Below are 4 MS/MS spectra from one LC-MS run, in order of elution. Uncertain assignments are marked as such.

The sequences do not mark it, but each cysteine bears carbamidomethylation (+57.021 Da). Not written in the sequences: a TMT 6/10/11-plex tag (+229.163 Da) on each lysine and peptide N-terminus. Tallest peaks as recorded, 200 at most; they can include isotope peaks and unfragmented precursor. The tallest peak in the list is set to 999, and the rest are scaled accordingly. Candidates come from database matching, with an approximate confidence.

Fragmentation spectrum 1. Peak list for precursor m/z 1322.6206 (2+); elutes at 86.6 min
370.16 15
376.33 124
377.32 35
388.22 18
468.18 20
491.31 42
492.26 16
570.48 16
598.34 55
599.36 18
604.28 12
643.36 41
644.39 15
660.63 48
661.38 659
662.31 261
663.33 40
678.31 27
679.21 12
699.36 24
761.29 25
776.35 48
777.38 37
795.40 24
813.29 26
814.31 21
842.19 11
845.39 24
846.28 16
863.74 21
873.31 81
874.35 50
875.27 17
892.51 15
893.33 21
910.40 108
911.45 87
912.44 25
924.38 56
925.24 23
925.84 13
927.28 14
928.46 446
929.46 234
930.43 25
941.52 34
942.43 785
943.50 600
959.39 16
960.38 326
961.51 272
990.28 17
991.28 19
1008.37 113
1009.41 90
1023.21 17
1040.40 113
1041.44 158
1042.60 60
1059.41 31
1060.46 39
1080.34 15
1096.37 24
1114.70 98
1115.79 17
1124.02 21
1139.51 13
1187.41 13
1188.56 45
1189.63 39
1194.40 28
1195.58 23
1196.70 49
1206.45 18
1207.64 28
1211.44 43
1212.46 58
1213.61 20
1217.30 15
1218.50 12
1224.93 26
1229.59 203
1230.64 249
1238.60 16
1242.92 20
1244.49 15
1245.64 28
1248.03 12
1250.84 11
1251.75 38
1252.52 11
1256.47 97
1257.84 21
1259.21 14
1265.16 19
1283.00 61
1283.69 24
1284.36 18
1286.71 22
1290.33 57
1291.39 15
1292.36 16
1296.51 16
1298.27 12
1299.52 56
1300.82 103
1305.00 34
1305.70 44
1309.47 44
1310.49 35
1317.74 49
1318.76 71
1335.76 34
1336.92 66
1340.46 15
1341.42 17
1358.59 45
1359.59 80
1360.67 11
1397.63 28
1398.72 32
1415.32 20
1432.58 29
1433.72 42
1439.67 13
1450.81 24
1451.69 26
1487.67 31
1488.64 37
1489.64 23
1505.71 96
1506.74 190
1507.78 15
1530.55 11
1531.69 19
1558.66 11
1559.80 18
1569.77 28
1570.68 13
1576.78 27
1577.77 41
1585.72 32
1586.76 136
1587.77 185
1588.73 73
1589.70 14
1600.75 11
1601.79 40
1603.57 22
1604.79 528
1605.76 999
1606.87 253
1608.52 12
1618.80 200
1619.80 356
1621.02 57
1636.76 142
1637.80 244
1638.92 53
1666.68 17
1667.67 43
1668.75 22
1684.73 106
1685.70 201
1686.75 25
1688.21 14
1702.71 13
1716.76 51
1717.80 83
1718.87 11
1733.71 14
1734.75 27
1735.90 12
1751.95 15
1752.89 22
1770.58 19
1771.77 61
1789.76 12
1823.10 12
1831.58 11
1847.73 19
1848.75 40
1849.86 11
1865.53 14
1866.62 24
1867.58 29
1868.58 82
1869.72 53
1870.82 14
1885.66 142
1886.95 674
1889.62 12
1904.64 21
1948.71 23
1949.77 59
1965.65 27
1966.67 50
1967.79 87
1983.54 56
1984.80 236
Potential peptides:
- ASPITNDGEDEFVPS[Phospho]DGLDK, 99%
Modifications: phosphorylation on S15; Calculated monoisotopic mass: 2643.2359 Da; Organism: Homo sapiens
Peaks accounted for: 376.33 = y1; 491.31 = y2; 661.38 = y4; 776.35 = y5; 1040.40 = y7; 1286.71 = y9; 1716.76 = y13; 598.34 = b4; 928.46 = b7; 1114.70 = b9; 1229.59 = b10; 1358.59 = b11; 1505.71 = b12; 1604.79 = b13; 643.36 = y4-H2O; 845.39 = y6-H3PO4; 942.43 = y7-H3PO4; 1041.44 = y8-H3PO4; 1188.56 = y9-H3PO4; 1317.74 = y10-H3PO4; 1397.63 = y10-H2O; 1398.72 = y10-NH3; 1618.80 = y13-H3PO4; 795.40 = b6-H2O; 910.40 = b7-H2O; 1487.67 = b12-H2O; 1488.64 = b12-NH3; 1586.76 = b13-H2O; 1587.77 = b13-NH3; 1684.73 = b14-NH3; 1576.78 = a13; 377.32 = y1 iso1; 492.26 = y2 iso1; 599.36 = b4 iso1; 662.31 = y4 iso1; 846.28 = y6-H3PO4 iso1; 929.46 = b7 iso1; 1042.60 = y8-H3PO4 iso1; 1115.79 = b9 iso1; 1189.63 = y9-H3PO4 iso1; 1489.64 = b12-NH3 iso1; 1588.73 = b13-NH3 iso1

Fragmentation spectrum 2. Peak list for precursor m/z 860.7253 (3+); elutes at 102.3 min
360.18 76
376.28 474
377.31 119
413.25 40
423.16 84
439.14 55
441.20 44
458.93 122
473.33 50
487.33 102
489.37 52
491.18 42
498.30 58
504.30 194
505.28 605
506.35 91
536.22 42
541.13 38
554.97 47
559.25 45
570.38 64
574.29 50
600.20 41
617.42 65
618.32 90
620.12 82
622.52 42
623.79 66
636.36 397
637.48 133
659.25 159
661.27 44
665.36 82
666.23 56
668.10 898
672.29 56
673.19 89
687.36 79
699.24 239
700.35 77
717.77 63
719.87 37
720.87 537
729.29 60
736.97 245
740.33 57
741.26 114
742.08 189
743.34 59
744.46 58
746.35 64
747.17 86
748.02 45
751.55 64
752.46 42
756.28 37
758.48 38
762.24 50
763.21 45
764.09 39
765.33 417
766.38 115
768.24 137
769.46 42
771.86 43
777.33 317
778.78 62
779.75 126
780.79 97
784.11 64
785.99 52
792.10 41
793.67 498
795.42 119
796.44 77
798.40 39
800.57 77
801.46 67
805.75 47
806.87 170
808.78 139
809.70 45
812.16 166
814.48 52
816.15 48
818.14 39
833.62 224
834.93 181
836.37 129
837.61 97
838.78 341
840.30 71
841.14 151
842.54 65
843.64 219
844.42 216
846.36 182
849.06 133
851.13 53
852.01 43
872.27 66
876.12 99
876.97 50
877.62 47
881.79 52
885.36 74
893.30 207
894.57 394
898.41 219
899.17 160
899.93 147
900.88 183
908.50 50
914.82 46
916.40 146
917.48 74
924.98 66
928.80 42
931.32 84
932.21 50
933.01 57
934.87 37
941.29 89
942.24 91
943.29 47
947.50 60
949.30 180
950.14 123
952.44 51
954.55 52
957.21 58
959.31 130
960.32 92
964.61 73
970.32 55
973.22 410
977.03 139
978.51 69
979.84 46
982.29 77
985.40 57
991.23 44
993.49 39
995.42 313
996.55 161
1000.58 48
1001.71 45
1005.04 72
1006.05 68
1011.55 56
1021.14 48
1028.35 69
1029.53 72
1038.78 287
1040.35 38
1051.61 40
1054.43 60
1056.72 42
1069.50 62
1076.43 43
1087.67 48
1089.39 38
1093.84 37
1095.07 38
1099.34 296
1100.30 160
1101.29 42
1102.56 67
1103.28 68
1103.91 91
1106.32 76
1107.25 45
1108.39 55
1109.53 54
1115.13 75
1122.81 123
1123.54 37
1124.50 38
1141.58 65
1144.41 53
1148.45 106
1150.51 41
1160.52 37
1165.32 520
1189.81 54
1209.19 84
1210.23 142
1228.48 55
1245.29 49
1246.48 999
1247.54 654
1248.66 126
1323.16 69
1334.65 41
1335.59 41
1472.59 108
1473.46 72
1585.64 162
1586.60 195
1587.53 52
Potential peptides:
- LTDS[Phospho]EDEFPEITEEMEK, 65%
- LT[Phospho]DSEDEFPEITEEMEK, 35%
Same sequence; the site is what is uncertain.
Organism: Homo sapiens
Peaks accounted for, assuming the first: 376.28 = y1; 505.28 = y2; 636.36 = y3; 765.33 = y4; 894.57 = y5; 995.42 = y6; 1334.65 = y9; 668.10 = y9^2; 741.26 = y10^2; 559.25 = b3; 970.32 = b6; 1099.34 = b7; 1246.48 = b8; 1472.59 = b10; 736.97 = b10^2; 1585.64 = b11; 793.67 = b11^2; 973.22 = b14^2; 487.33 = y2-H2O; 618.32 = y3-H2O; 1148.45 = b8-H3PO4; 834.93 = b12-H2O^2; 377.31 = y1 iso1; 506.35 = y2 iso1; 637.48 = y3 iso1; 766.38 = y4 iso1; 996.55 = y6 iso1; 1100.30 = b7 iso1; 1247.54 = b8 iso1; 1335.59 = y9 iso1; 1473.46 = b10 iso1; 1586.60 = b11 iso1

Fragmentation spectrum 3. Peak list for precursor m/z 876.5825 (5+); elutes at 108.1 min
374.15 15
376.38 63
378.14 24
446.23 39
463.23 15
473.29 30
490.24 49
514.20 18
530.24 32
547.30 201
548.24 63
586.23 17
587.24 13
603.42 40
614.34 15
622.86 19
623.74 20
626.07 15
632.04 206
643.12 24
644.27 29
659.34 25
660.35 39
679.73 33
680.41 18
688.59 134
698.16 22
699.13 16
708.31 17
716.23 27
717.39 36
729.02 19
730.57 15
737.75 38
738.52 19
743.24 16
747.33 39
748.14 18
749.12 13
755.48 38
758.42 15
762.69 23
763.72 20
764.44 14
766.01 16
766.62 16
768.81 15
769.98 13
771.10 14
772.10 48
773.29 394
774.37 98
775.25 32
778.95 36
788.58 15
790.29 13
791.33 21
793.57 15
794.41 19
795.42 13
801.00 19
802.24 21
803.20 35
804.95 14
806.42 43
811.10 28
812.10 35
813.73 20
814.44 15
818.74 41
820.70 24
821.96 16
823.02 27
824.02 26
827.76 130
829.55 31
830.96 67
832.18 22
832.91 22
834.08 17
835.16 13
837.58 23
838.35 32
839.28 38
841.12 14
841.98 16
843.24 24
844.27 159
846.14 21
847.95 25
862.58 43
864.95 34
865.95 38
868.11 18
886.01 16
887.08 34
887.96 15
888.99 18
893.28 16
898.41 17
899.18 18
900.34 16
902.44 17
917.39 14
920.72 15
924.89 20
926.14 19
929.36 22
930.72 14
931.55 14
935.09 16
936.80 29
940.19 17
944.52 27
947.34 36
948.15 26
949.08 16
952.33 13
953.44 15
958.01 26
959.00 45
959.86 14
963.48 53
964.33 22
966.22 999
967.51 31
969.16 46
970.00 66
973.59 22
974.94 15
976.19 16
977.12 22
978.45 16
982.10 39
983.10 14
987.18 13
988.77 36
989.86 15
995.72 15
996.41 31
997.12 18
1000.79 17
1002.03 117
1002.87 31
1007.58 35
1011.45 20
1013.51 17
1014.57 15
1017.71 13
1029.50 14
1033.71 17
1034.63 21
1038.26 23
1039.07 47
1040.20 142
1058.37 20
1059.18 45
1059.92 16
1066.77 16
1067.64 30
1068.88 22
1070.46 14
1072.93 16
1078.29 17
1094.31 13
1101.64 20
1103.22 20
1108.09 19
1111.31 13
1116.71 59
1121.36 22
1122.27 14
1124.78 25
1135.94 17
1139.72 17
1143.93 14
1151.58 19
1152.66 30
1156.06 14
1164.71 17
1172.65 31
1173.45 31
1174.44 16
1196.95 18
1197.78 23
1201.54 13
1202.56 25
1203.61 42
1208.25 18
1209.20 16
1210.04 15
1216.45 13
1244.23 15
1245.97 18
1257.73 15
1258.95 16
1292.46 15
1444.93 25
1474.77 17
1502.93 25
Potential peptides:
- SEPTEPGDEDEEDAYS[Phospho]NELDDEEVLGELTDSIGNK, 65%
- SEPTEPGDEDEEDAY[Phospho]SNELDDEEVLGELTDSIGNK, 30%
Same sequence; the site is what is uncertain.
Organism: Homo sapiens
Peaks accounted for, assuming the first: 376.38 = y1; 490.24 = y2; 547.30 = y3; 660.35 = y4; 747.33 = y5; 862.58 = y6; 963.48 = y7; 632.04 = y10^2; 688.59 = y11^2; 446.23 = b2; 644.27 = b4; 773.29 = b5; 844.27 = y6-H2O; 548.24 = y3 iso1; 748.14 = y5 iso1; 774.37 = b5 iso1; 964.33 = y7 iso1

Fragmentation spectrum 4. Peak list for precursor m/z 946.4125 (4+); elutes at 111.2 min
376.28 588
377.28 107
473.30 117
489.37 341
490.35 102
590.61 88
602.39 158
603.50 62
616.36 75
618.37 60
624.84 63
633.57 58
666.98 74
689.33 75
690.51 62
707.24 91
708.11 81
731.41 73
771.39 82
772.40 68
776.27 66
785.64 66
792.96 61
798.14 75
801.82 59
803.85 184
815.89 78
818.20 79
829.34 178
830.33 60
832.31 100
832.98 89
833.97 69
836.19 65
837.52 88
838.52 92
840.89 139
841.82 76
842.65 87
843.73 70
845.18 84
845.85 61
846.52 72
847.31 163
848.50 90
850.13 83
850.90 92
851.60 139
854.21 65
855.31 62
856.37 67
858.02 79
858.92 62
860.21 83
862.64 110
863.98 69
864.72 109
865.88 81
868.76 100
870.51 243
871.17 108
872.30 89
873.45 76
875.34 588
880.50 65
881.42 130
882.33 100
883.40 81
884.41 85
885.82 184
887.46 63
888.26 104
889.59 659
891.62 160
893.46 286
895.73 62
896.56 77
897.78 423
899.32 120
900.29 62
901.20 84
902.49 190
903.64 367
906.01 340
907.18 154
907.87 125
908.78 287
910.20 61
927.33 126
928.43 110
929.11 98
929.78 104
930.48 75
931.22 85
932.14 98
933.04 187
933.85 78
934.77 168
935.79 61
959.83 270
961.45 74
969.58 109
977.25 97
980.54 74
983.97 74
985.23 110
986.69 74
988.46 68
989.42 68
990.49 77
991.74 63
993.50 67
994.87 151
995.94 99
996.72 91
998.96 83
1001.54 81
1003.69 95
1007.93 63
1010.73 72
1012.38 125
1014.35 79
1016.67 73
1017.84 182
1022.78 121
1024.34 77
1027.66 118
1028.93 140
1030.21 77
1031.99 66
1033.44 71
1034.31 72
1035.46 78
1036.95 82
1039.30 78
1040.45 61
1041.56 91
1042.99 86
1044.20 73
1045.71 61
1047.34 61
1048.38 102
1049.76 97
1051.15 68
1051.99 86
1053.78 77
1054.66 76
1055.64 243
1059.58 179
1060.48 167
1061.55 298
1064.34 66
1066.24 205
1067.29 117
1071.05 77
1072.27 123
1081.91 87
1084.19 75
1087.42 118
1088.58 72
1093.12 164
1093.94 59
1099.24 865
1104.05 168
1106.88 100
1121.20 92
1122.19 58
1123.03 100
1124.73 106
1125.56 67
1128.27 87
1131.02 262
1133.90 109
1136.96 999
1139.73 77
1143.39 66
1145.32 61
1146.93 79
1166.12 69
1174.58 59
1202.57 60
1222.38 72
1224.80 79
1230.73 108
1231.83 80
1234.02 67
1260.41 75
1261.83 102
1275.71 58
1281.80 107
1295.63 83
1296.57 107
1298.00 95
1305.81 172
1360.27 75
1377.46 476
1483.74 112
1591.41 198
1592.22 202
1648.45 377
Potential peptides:
- HADNSSDT[Phospho]EM[Oxidation]EDM[Oxidation]IAEETLEEMDSELLK, 30%
- HADNSS[Phospho]DTEM[Oxidation]EDM[Oxidation]IAEETLEEMDSELLK, 30%
- HADNS[Phospho]SDTEM[Oxidation]EDM[Oxidation]IAEETLEEMDSELLK, 25%
Same sequence; the site is what is uncertain.
Organism: Homo sapiens
Peaks accounted for, assuming the first: 376.28 = y1; 489.37 = y2; 602.39 = y3; 731.41 = y4; 1121.20 = y17^2; 707.24 = b10^2; 829.34 = b12^2; 994.87 = b15^2; 1059.58 = b16^2; 1295.63 = b20^2; 1591.41 = b25^2; 377.28 = y1 iso1; 490.35 = y2 iso1; 603.50 = y3 iso1

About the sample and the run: Species of origin: Homo sapiens. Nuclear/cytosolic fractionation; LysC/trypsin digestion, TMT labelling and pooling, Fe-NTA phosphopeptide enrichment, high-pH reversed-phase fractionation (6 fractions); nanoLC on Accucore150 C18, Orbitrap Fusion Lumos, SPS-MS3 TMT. The sample: strain: HEK293T; material: cells; extract: phosphopeptide enrichment (Fe-NTA); fraction: 3. The protease used was trypsin. These are CID spectra acquired on Orbitrap Fusion Lumos. The fragment scans are low resolution (about ±0.5 m/z).